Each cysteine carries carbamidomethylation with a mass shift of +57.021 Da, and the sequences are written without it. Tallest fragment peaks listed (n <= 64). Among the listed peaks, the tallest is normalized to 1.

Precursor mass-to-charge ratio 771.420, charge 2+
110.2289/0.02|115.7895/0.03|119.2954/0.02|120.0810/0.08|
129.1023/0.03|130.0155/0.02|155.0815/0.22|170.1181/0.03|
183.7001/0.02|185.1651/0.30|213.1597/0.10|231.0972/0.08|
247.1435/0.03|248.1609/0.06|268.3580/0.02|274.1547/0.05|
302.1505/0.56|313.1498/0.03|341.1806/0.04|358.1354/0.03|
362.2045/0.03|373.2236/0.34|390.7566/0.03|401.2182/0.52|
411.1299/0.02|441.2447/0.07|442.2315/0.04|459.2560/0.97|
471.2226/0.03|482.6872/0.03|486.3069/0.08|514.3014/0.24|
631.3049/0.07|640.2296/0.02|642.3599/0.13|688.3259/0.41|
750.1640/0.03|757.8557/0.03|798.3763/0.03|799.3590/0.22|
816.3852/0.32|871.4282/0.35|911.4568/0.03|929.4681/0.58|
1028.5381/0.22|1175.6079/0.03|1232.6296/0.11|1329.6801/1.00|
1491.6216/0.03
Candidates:
- LVPGFVIQGGDPNTK | secure, 99%
Monoisotopic mass: 1540.8249 Da
Bonds covered: 11 of 14
Source protein: dolichyl-phosphooligosaccharide-protein glycotransferase (NVIE_025270, A0A060HUN4)
Protein's organism: Nitrososphaera viennensis
Measured neutral mass: 1540.825 Da
Residues the ladder does not order: L1-V2, G10-D11, T14-K15
Ion assignments:
ion	m/z
y13	1329.6801
y4	459.2560
y9	929.4681
PGF internal	302.1505
VPGF internal	401.2182
y7	688.3259
y8	816.3852
a2	185.1651
b5	514.3014
PG internal	155.0815
y10	1028.5381
y8-NH3	799.3590
PGFVIQ internal	642.3599
y12	1232.6296
b2	213.1597
a5	486.3069
F immonium	120.0810
y4-H2O	441.2447
y6	631.3049
y2	248.1609
y4-NH3	442.2315
y1-H2O	129.1023
y3	362.2045
PNT internal	313.1498
FV internal	247.1435
y11	1175.6079
y9-H2O	911.4568
QGGD internal	358.1354
y8-H2O	798.3763

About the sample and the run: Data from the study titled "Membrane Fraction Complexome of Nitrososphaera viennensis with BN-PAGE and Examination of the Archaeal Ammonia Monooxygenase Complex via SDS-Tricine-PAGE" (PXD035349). The specimen is from Nitrososphaera viennensis EN76. Sample conditions: strain: EN76; material: membrane fraction; medium: freshwater medium with ammonium chloride and pyruvate; setting: continuous bioreactor culture; extract: n-dodecyl-beta-D-maltoside solubilised membrane proteins, gel bands. The digestion used trypsin. For these measurements the instrument was Q Exactive HF. Processing: isotope clusters collapsed and converted to charge 1; other peaks left as measured.